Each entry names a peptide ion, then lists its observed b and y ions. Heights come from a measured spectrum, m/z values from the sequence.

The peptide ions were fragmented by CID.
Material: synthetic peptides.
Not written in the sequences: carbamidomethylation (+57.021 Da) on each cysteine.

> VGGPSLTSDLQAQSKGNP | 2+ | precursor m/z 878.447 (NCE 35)
[
m/z 415.230 int 2 label y4
m/z 502.262 int 5 label y5
m/z 511.287 int 3 label b6
m/z 612.335 int 2 label b7
m/z 630.321 int 2 label y6
m/z 701.358 int 7 label y7
m/z 735.383 int 1 label b15²⁺
m/z 763.894 int 3 label b16²⁺
m/z 771.892 int 5 label y15²⁺
m/z 800.402 int 4 label y16²⁺
m/z 814.394 int 5 label b9
m/z 820.916 int 100 label b17²⁺
m/z 829.416 int 6 label y8
m/z 927.478 int 3 label b10
m/z 942.500 int 5 label y9
m/z 1055.537 int 6 label b11
m/z 1057.527 int 3 label y10
m/z 1126.574 int 4 label b12
m/z 1144.559 int 6 label y11
m/z 1245.607 int 9 label y12
m/z 1254.632 int 6 label b13
m/z 1341.664 int 2 label b14
m/z 1358.691 int 2 label y13
m/z 1469.759 int 1 label b15
m/z 1526.781 int 2 label b16
]

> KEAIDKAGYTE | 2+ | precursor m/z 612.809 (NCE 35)
[
m/z 249.108 int 20 label y2
m/z 258.145 int 13 label b2
m/z 329.182 int 7 label b3
m/z 407.227 int 1 label b8²⁺
m/z 412.171 int 3 label y3
m/z 442.266 int 17 label b4
m/z 448.722 int 2 label y8²⁺
m/z 469.193 int 1 label y4
m/z 488.759 int 5 label b9²⁺
m/z 539.282 int 29 label b10²⁺
m/z 540.230 int 14 label y5
m/z 548.761 int 8 label y10²⁺
m/z 557.293 int 30 label b5
m/z 668.325 int 38 label y6
m/z 685.388 int 17 label b6
m/z 756.425 int 13 label b7
m/z 783.352 int 65 label y7
m/z 813.446 int 9 label b8
m/z 896.436 int 34 label y8
m/z 967.473 int 100 label y9
m/z 976.510 int 34 label b9
m/z 1077.557 int 5 label b10
m/z 1096.516 int 92 label y10
]

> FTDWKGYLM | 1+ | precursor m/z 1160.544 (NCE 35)
[
m/z 364.150 int 4 label b3
m/z 550.230 int 13 label b4
m/z 611.322 int 13 label y5
m/z 678.325 int 10 label b5
m/z 735.346 int 11 label b6
m/z 797.401 int 27 label y6
m/z 898.409 int 55 label b7
m/z 912.428 int 5 label y7
m/z 1011.493 int 100 label b8
m/z 1013.476 int 2 label y8
]

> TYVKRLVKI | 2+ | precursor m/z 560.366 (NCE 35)
[
m/z 236.678 int 16 label y4²⁺
m/z 260.197 int 8 label y2
m/z 265.118 int 8 label b2
m/z 359.265 int 1 label y3
m/z 364.187 int 2 label b3
m/z 378.776 int 2 label y6²⁺
m/z 428.311 int 15 label y7²⁺
m/z 430.771 int 5 label b7²⁺
m/z 472.349 int 3 label y4
m/z 494.819 int 100 label b8²⁺
m/z 509.842 int 4 label y8²⁺
m/z 628.450 int 7 label y5
m/z 648.383 int 2 label b5
m/z 756.545 int 10 label y6
m/z 761.467 int 3 label b6
m/z 855.614 int 14 label y7
m/z 860.535 int 24 label b7
m/z 988.630 int 2 label b8
]

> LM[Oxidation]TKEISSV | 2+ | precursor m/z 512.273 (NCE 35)
[
m/z 205.118 int 22 label y2
m/z 261.127 int 20 label b2
m/z 292.150 int 17 label y3
m/z 362.174 int 7 label b3
m/z 366.702 int 2 label b6²⁺
m/z 405.234 int 2 label y4
m/z 410.218 int 6 label b7²⁺
m/z 453.734 int 41 label b8²⁺
m/z 455.731 int 11 label y8²⁺
m/z 490.269 int 2 label b4
m/z 619.312 int 6 label b5
m/z 662.372 int 11 label y6
m/z 732.396 int 48 label b6
m/z 763.420 int 100 label y7
m/z 819.428 int 41 label b7
m/z 906.460 int 19 label b8
m/z 910.455 int 4 label y8
]

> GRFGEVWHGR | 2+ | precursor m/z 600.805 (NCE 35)
[
m/z 175.119 int 9 label y1
m/z 214.130 int 17 label b2
m/z 232.140 int 17 label y2
m/z 361.198 int 4 label b3
m/z 369.199 int 30 label y3
m/z 416.709 int 4 label b7²⁺
m/z 418.220 int 9 label b4
m/z 420.709 int 9 label y7²⁺
m/z 485.238 int 35 label b8²⁺
m/z 494.243 int 35 label y8²⁺
m/z 513.749 int 43 label b9²⁺
m/z 547.262 int 87 label b5
m/z 555.279 int 74 label y4
m/z 572.294 int 100 label y9²⁺
m/z 646.331 int 17 label b6
m/z 654.347 int 91 label y5
m/z 783.390 int 9 label y6
m/z 832.410 int 39 label b7
m/z 840.411 int 39 label y7
m/z 969.469 int 26 label b8
m/z 987.480 int 74 label y8
m/z 1026.490 int 35 label b9
]

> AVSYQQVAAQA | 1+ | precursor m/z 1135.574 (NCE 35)
[
m/z 587.315 int 2 label y6
m/z 677.325 int 7 label b6
m/z 715.373 int 2 label y7
m/z 776.394 int 31 label b7
m/z 847.431 int 23 label b8
m/z 878.437 int 2 label y8
m/z 918.468 int 57 label b9
m/z 965.469 int 3 label y9
m/z 1046.526 int 100 label b10
]

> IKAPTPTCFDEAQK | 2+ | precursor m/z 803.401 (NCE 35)
[
m/z 242.186 int 8 label b2
m/z 313.223 int 11 label b3
m/z 346.208 int 4 label y3
m/z 355.216 int 2 label b7²⁺
m/z 410.276 int 2 label b4
m/z 475.251 int 18 label y4
m/z 499.716 int 1 label y8²⁺
m/z 511.324 int 8 label b5
m/z 548.242 int 17 label y9²⁺
m/z 590.278 int 10 label y5
m/z 598.766 int 7 label y10²⁺
m/z 608.377 int 5 label b6
m/z 630.800 int 3 label b11²⁺
m/z 647.293 int 29 label y11²⁺
m/z 666.319 int 2 label b12²⁺
m/z 682.811 int 100 label y12²⁺
m/z 709.424 int 4 label b7
m/z 730.348 int 8 label b13²⁺
m/z 737.346 int 9 label y6
m/z 746.859 int 20 label y13²⁺
m/z 869.455 int 2 label b8
m/z 897.377 int 6 label y7
m/z 998.425 int 2 label y8
m/z 1016.523 int 4 label b9
m/z 1095.478 int 47 label y9
m/z 1131.550 int 24 label b10
m/z 1196.525 int 7 label y10
m/z 1260.593 int 6 label b11
m/z 1293.578 int 97 label y11
m/z 1331.630 int 7 label b12
m/z 1364.615 int 57 label y12
m/z 1459.689 int 7 label b13
]

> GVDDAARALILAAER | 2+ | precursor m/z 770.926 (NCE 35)
[
m/z 304.162 int 1 label y2
m/z 375.199 int 2 label y3
m/z 428.766 int 2 label y8²⁺
m/z 446.236 int 7 label y4
m/z 458.188 int 2 label b5
m/z 506.817 int 2 label y9²⁺
m/z 529.225 int 2 label b6
m/z 542.335 int 4 label y10²⁺
m/z 548.311 int 2 label b11²⁺
m/z 559.320 int 9 label y5
m/z 577.854 int 100 label y11²⁺
m/z 583.830 int 1 label b12²⁺
m/z 635.367 int 97 label y12²⁺
m/z 672.404 int 11 label y6
m/z 685.326 int 11 label b7
m/z 692.881 int 4 label y13²⁺
m/z 742.415 int 8 label y14²⁺
m/z 756.363 int 3 label b8
m/z 785.488 int 8 label y7
m/z 856.525 int 20 label y8
m/z 869.448 int 6 label b9
m/z 982.532 int 13 label b10
m/z 1083.663 int 1 label y10
m/z 1095.616 int 12 label b11
m/z 1166.653 int 8 label b12
m/z 1237.690 int 6 label b13
m/z 1366.733 int 20 label b14
m/z 1384.754 int 3 label y13
]

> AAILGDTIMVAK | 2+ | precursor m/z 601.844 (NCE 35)
[
m/z 218.150 int 6 label y2
m/z 256.166 int 25 label b3
m/z 317.218 int 6 label y3
m/z 369.250 int 27 label b4
m/z 426.271 int 7 label b5
m/z 448.259 int 11 label y4
m/z 474.265 int 5 label y9²⁺
m/z 530.807 int 25 label y10²⁺
m/z 541.298 int 4 label b6
m/z 561.343 int 4 label y5
m/z 566.326 int 4 label y11²⁺
m/z 642.346 int 4 label b7
m/z 662.391 int 5 label y6
m/z 755.430 int 8 label b8
m/z 777.417 int 16 label y7
m/z 834.439 int 100 label y8
m/z 886.470 int 7 label b9
m/z 947.523 int 37 label y9
m/z 985.539 int 14 label b10
m/z 1056.576 int 5 label b11
m/z 1060.607 int 3 label y10
]

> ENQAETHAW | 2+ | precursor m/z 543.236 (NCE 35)
[
m/z 205.097 int 20 label y1
m/z 244.093 int 6 label b2
m/z 257.624 int 5 label y4²⁺
m/z 276.134 int 14 label y2
m/z 322.145 int 2 label y5²⁺
m/z 357.664 int 4 label y6²⁺
m/z 372.151 int 6 label b3
m/z 405.672 int 2 label b7²⁺
m/z 413.193 int 24 label y3
m/z 421.693 int 13 label y7²⁺
m/z 441.191 int 14 label b8²⁺
m/z 443.188 int 10 label b4
m/z 478.715 int 6 label y8²⁺
m/z 514.241 int 100 label y4
m/z 572.231 int 4 label b5
m/z 643.283 int 75 label y5
m/z 673.279 int 4 label b6
m/z 714.321 int 39 label y6
m/z 810.338 int 3 label b7
m/z 842.379 int 12 label y7
m/z 881.375 int 13 label b8
]

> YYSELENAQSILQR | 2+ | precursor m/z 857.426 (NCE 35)
[
m/z 303.178 int 17 label y2
m/z 327.134 int 7 label b2
m/z 414.166 int 5 label b3
m/z 416.262 int 82 label y3
m/z 465.262 int 1 label y8²⁺
m/z 529.346 int 28 label y4
m/z 543.209 int 5 label b4
m/z 586.325 int 4 label y10²⁺
m/z 616.378 int 100 label y5
m/z 650.846 int 2 label y11²⁺
m/z 656.293 int 12 label b5
m/z 694.362 int 25 label y12²⁺
m/z 744.436 int 61 label y6
m/z 775.894 int 5 label y13²⁺
m/z 785.335 int 19 label b6
m/z 815.473 int 42 label y7
m/z 899.378 int 11 label b7
m/z 929.516 int 79 label y8
m/z 970.415 int 25 label b8
m/z 1058.559 int 82 label y9
m/z 1098.474 int 30 label b9
m/z 1171.643 int 32 label y10
m/z 1185.506 int 10 label b10
m/z 1298.590 int 26 label b11
m/z 1300.686 int 11 label y11
m/z 1387.718 int 22 label y12
m/z 1411.674 int 15 label b12
m/z 1539.733 int 13 label b13
]

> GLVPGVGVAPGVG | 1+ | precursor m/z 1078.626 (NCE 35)
[
m/z 329.182 int 2 label y4
m/z 400.219 int 4 label y5
m/z 523.324 int 2 label b6
m/z 556.309 int 2 label y7
m/z 580.345 int 4 label b7
m/z 679.414 int 15 label b8
m/z 750.451 int 81 label b9
m/z 809.452 int 100 label y10
m/z 847.504 int 2 label b10
m/z 904.525 int 4 label b11
m/z 908.520 int 7 label y11
m/z 1003.594 int 58 label b12
]

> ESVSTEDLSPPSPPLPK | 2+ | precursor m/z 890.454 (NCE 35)
[
m/z 551.355 int 25 label y5
m/z 633.273 int 2 label b6
m/z 638.387 int 1 label y6
m/z 732.883 int 2 label y14²⁺
m/z 735.440 int 2 label y7
m/z 748.300 int 2 label b7
m/z 782.417 int 1 label y15²⁺
m/z 832.493 int 100 label y8
m/z 861.384 int 4 label b8
m/z 919.525 int 27 label y9
m/z 948.416 int 16 label b9
m/z 1032.609 int 4 label y10
m/z 1147.636 int 7 label y11
m/z 1229.553 int 15 label b12
m/z 1276.678 int 4 label y12
m/z 1377.726 int 3 label y13
m/z 1464.758 int 2 label y14
m/z 1536.743 int 10 label b15
]